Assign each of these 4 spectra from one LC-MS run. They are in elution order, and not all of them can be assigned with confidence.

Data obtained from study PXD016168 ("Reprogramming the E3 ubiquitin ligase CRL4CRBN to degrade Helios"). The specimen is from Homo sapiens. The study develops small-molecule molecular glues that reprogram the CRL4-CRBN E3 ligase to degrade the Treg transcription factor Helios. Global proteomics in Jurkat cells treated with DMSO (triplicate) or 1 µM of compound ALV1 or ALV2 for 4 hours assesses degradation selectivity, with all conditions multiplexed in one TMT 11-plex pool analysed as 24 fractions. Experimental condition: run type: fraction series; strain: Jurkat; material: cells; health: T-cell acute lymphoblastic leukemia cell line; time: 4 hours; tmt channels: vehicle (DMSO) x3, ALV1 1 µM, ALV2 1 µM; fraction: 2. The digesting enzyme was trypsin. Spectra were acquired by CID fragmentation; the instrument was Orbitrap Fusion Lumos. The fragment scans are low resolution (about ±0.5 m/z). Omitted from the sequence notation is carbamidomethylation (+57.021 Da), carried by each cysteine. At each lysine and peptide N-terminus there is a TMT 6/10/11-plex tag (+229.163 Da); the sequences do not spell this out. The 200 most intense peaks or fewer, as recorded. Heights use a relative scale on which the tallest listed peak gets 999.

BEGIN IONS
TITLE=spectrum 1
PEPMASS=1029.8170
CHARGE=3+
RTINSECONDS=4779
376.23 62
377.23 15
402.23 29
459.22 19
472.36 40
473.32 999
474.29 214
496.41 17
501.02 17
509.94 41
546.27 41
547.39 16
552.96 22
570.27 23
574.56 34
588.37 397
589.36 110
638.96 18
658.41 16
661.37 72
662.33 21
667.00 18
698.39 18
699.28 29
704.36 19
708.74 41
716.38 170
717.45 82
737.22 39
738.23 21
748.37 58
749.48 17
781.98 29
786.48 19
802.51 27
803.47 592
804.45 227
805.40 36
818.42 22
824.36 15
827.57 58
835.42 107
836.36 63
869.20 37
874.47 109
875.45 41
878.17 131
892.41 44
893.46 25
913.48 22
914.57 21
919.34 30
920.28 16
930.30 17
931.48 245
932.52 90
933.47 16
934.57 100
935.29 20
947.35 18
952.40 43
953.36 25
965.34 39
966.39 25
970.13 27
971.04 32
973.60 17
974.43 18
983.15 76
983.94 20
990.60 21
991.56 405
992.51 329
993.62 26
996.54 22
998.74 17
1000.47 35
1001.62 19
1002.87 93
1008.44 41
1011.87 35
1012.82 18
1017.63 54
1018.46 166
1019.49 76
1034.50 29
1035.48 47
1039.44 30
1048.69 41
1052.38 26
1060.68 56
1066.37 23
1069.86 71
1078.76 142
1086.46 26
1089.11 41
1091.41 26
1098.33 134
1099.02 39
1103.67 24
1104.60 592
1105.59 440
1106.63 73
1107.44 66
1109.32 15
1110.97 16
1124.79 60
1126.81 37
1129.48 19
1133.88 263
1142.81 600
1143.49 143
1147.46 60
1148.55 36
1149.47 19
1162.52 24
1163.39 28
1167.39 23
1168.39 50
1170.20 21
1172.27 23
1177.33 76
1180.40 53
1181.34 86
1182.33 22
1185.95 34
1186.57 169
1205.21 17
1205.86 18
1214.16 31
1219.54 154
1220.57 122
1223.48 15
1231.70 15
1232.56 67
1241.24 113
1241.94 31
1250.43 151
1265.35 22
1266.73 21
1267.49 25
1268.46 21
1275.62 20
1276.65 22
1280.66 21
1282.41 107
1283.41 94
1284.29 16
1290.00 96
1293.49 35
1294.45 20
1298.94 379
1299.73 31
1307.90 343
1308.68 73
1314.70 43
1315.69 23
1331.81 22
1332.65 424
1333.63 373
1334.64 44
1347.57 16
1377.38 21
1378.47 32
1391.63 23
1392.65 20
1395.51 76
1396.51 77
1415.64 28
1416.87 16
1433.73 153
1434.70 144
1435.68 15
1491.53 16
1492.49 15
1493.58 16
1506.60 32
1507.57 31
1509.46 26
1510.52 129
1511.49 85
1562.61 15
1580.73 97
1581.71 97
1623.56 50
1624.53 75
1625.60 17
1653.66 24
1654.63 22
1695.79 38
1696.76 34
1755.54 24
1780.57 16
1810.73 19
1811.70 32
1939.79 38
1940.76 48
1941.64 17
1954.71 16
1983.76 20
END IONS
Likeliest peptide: ATGSDSSGVIDLTM(ox)DDEESGASQDPK isolated at M+1 - almost certain
Formula: C119[13C]8H206N30[15N]2O54S; Residues the ladder does not order: A1-T2, G3-S4
Assignments:
- y1, 376.23
- y2, 473.32
- y3, 588.37
- y4, 716.38
- y5, 803.47
- y6, 874.47
- y7, 931.48
- y8, 1018.46
- y10, 1276.65
- y11, 1391.63
- y12, 1506.60
- y13, 1653.66
- y14(2+), 878.17
- y15(2+), 934.57
- b2, 402.23
- b4, 546.27
- b5, 661.37
- b6, 748.37
- b7, 835.42
- b8, 892.41
- b9, 991.56
- b10, 1104.60
- b11, 1219.54
- b12, 1332.65
- b13, 1433.73
- b14, 1580.73
- b15, 1695.79
- b17, 1939.79
- b19(2+), 1078.76
- b21(2+), 1142.81
- b23(2+), 1250.43
- b24(2+), 1307.90
- y7-18, 913.48
- y8-18, 1000.47
- b23-18(2+), 1241.24
- y18(2+) or b20-18(2+), 1098.33
- y1 iso1, 377.23
- y2 iso1, 474.29
- b4 iso1, 547.39
- y3 iso1, 589.36
- b5 iso1, 662.33
- b6 iso1, 749.48
- y5 iso1, 804.45
- b7 iso1, 836.36
- y6 iso1, 875.45
- b8 iso1, 893.46
- y7 iso1, 932.52
- y8-18 iso1, 1001.62
- y8 iso1, 1019.49
- b10 iso1, 1105.59
- b11 iso1, 1220.57
- b12 iso1, 1333.63
- y11 iso1, 1392.65
- b13 iso1, 1434.70
- y12 iso1, 1507.57
- b14 iso1, 1581.71
- y13 iso1, 1654.63
- b15 iso1, 1696.76
- b17 iso1, 1940.76

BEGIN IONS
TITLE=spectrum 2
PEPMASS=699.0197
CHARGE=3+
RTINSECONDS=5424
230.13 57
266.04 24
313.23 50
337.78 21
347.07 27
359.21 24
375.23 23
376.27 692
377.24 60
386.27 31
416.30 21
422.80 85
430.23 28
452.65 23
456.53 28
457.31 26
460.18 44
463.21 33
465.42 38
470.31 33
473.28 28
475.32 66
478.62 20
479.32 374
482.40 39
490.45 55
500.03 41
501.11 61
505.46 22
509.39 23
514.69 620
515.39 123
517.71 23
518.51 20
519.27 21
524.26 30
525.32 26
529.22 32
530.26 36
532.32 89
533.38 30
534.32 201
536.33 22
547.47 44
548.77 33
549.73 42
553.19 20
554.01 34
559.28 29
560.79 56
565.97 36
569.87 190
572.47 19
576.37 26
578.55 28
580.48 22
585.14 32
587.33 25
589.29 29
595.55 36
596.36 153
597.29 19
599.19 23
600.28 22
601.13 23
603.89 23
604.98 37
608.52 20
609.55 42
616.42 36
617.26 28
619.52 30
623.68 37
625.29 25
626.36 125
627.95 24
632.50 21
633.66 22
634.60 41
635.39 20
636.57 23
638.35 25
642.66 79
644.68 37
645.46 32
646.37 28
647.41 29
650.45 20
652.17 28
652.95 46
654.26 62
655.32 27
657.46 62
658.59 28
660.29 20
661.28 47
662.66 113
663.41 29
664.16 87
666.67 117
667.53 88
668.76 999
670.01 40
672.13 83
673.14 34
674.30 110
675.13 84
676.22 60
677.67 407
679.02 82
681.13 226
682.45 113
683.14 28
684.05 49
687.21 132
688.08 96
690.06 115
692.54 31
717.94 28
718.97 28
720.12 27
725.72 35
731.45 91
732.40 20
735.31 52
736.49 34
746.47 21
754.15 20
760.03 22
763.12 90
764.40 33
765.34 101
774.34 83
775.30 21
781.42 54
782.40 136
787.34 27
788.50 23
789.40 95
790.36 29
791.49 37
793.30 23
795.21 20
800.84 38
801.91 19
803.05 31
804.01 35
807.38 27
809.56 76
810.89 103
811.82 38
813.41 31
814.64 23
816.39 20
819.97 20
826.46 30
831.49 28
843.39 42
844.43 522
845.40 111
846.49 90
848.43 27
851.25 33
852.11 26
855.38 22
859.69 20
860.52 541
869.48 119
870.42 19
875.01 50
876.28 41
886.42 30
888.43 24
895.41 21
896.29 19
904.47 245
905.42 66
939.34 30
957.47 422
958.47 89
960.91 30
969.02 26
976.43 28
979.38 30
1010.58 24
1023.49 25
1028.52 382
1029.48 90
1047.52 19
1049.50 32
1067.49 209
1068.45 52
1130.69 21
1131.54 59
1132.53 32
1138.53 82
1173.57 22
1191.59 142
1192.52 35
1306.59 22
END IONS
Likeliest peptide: EAEDGIIAYDD(-h2o)CGVK - about even / EAEDGIIAYD(-h2o)DCGVK - less likely
Positional isomers that this scan does not fully resolve.
Assignments under the best match:
- y1, 376.27
- y2, 475.32
- y3, 532.32
- y5, 789.40
- y6, 904.47
- y7, 1067.49
- y7(2+), 534.32
- y8, 1138.53
- y8(2+), 569.87
- y9(2+), 626.36
- b2, 430.23
- b3, 559.28
- b4, 674.30
- b5, 731.45
- b6, 844.43
- b6(2+), 422.80
- b7, 957.47
- b7(2+), 479.32
- b8, 1028.52
- b8(2+), 514.69
- b9, 1191.59
- b9(2+), 596.36
- b10, 1306.59
- b12(2+), 782.40
- b13(2+), 810.89
- b14(2+), 860.52
- y1 iso1, 377.24
- y3 iso1, 533.38
- b5 iso1, 732.40
- y5 iso1, 790.36
- b6 iso1, 845.40
- y6 iso1, 905.42
- b7 iso1, 958.47
- b8 iso1, 1029.48
- y7 iso1, 1068.45
- b9 iso1, 1192.52

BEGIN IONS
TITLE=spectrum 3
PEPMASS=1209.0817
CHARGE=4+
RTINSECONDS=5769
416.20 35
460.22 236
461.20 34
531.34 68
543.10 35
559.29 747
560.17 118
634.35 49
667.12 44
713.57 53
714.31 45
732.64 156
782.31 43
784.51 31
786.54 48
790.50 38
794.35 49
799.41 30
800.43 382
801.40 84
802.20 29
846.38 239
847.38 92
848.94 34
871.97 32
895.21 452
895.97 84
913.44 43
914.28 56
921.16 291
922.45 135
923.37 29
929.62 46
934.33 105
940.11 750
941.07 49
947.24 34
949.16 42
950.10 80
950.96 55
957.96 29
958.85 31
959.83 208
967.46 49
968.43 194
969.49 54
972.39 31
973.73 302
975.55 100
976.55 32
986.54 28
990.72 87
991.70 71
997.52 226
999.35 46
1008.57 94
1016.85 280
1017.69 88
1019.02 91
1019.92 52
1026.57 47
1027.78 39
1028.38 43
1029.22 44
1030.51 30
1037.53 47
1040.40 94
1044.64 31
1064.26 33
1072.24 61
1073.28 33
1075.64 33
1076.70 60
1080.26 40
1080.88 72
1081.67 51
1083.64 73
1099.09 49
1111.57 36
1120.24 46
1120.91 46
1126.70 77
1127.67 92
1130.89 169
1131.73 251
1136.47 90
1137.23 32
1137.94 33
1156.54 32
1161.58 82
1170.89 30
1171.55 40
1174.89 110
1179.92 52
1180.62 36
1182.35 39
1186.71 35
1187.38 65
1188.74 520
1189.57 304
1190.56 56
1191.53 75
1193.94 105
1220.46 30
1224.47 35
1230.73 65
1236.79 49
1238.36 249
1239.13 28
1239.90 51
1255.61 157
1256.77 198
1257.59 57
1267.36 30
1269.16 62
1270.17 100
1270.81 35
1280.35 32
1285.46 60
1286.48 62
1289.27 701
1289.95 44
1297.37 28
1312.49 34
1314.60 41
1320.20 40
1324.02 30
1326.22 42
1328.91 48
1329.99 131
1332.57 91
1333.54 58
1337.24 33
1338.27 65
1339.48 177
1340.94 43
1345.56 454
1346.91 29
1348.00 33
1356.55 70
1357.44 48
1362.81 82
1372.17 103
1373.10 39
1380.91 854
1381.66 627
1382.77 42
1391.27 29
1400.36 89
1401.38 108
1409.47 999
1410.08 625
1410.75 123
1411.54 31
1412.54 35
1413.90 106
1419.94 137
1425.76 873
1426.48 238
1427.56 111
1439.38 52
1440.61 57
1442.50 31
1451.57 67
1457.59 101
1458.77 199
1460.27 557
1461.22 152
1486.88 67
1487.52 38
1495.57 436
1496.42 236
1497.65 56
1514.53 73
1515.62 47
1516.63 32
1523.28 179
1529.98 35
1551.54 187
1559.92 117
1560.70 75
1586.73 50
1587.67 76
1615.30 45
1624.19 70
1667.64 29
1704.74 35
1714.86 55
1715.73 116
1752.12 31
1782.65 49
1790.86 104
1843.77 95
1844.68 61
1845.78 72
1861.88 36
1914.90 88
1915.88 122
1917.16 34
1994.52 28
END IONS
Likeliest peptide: TEVPGSPAGTEGNCQEATGPSTVDTQNEPLDMKEPDEEK isolated at M+1 - about even / TEVPGSPAGTEGNCQEATGPSTVDTQN(deam)EPLDMKEPDEEK - about even / TEVPGSPAGTEGNCQEATGPSTVDTQ(deam)NEPLDMKEPDEEK - less likely
Assignments under the best match:
- y3, 634.35
- y5, 846.38
- y6, 975.55
- y8(2+), 732.64
- y11(2+), 895.21
- y16(2+), 1188.74
- y17(2+), 1238.36
- y20(2+), 1380.91
- y21(2+), 1409.47
- y21(3+), 940.11
- y22(3+), 973.73
- y23(2+), 1495.57
- y24(2+), 1559.92
- y24(3+), 1040.40
- y26(3+), 1136.47
- y30(3+), 1270.17
- y31(3+), 1289.27
- y36(3+), 1425.76
- b2, 460.22
- b3, 559.29
- b6, 800.43
- b8, 968.43
- b11, 1255.61
- b14, 1586.73
- b16, 1843.77
- b16(2+), 922.45
- b17, 1914.90
- b26(2+), 1401.38
- a3, 531.34
- a9 or y23(3+), 997.52
- y7 or y19(2+), 1332.57
- b2 iso1, 461.20
- b3 iso1, 560.17
- b6 iso1, 801.40
- y5 iso1, 847.38
- b8 iso1, 969.49
- y6 iso1, 976.55
- b16 iso1, 1844.68
- b17 iso1, 1915.88

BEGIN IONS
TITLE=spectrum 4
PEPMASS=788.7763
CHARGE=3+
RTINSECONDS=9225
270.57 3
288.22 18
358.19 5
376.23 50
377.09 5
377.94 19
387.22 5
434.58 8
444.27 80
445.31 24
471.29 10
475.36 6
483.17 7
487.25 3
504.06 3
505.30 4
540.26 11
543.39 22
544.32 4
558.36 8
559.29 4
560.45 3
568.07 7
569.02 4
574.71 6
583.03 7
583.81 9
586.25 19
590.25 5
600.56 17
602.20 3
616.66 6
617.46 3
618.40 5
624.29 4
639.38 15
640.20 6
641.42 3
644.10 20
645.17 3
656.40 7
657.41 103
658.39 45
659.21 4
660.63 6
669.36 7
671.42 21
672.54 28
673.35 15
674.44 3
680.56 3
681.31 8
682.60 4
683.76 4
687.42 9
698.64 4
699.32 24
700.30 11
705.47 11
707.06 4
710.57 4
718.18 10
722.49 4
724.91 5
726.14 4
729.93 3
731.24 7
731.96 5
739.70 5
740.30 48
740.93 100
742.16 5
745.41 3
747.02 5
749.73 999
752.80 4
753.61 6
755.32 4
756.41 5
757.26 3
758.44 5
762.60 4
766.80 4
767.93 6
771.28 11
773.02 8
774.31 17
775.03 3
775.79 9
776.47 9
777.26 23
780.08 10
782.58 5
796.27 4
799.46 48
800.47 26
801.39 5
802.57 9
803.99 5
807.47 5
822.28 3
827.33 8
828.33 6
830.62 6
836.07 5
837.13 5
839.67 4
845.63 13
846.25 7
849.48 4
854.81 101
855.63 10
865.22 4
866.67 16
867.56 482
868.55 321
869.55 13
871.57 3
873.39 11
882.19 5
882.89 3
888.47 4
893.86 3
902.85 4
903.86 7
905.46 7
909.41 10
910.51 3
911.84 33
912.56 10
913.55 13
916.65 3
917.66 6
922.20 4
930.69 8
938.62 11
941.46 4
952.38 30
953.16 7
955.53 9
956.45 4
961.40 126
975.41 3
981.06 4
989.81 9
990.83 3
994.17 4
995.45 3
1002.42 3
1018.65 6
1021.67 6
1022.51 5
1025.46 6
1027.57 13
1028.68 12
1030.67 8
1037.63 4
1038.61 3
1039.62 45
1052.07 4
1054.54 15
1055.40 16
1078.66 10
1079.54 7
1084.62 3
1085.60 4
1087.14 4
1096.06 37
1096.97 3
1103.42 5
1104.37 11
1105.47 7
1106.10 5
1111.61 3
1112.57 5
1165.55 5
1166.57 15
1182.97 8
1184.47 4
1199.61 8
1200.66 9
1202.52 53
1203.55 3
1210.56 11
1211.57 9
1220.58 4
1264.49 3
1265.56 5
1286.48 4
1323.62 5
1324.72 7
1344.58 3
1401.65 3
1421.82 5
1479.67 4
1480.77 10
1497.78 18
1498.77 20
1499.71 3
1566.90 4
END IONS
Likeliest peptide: QLSVPIPGGSN(deam)GDIQQVGVIR - highly likely
Formula: C100[13C]4H175N28[15N]O33; Residues the ladder does not order: Q1-V4, P5-I6, P7-G8, S10-I14, G18-I20
Assignments:
- y4, 444.27
- y5, 543.39
- y6, 671.42
- y7, 799.46
- y12(2+), 644.10
- y13(2+), 672.54
- y15(2+), 749.73
- y17(2+), 854.81
- b4, 657.41
- b6, 867.56
- b17(2+), 961.40
- b20(2+), 1096.06
- y15-18(2+), 740.30
- y4 iso1, 445.31
- y5 iso1, 544.32
- b4 iso1, 658.39
- y7 iso1, 800.47
- b6 iso1, 868.55